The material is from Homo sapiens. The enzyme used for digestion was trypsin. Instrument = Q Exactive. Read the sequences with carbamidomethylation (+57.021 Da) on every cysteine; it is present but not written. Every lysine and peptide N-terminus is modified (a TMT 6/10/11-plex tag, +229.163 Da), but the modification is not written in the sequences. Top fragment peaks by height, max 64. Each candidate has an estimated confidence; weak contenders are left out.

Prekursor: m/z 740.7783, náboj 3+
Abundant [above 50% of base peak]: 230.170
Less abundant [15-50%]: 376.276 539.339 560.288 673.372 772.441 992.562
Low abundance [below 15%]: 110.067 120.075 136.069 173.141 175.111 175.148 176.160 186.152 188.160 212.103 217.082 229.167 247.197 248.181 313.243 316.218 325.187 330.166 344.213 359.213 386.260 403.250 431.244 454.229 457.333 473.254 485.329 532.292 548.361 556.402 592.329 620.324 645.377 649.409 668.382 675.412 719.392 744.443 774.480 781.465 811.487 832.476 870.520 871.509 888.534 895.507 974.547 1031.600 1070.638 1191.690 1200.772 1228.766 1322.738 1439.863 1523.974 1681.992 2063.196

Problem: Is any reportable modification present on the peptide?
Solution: No.

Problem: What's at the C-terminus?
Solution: The residue is lysine (K).

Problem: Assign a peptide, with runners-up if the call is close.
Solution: NSEIVVKPNLEYK
Chance of being right: 0.99

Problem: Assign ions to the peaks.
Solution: 212.103 = PN internal; 217.082 = SE internal; 230.170 = cleaved tag; 316.218 = a_1; 325.187 = PNL internal; 330.166 = SEI internal; 344.213 = b_1; 376.276 = y_1; 403.250 = a_2; 431.244 = b_2; 454.229 = PNLE internal; 457.333 = VK internal; 532.292 = a_3; 539.339 = y_2; 556.402 = VVK internal; 560.288 = b_3; 645.377 = a_4; 668.382 = y_3; 673.372 = b_4; 675.412 = y_7++; 744.443 = a_5; 772.441 = b_5; 774.480 = y_9++; 781.465 = y_4; 871.509 = b_6; 895.507 = y_5; 974.547 = y_6-H2O; 992.562 = y_6; 1200.772 = a_7; 1228.766 = b_7; 1439.863 = b_9; 1681.992 = b_11

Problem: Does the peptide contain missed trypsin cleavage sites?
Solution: Missed sites: 0.

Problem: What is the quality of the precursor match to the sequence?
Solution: theoretical_mz=740.7784; error=-0.2 ppm.

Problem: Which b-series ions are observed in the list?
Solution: b1, b2, b3, b4, b5, b6, b7, b9 and b11.

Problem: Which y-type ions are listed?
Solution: y1, y2, y3, y4, y5, y6, y7 and y9.